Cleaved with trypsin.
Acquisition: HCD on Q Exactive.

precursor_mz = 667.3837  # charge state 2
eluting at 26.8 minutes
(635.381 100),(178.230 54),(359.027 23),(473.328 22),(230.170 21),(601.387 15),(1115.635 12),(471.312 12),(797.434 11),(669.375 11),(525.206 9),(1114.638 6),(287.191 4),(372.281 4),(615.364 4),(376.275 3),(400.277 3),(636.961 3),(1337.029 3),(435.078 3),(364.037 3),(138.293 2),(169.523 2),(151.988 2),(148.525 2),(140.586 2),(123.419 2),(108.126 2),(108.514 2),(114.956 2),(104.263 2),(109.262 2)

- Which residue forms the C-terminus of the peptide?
  Lysine (K).

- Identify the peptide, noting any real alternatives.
  [TMT6plex]-GLAM[Oxidation]DGAPK[TMT6plex]
Match probability: 0.99

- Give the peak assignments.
  230.170 (intact tag), 287.191 (b1), 372.281 (a2), 376.275 (y1), 400.277 (b2), 471.312 (b3), 473.328 (y2), 601.387 (y4), 635.381 (precursor-CH4SO²⁺), 669.375 (b5-CH4SO), 797.434 (b7-CH4SO)

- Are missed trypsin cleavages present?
  There are none.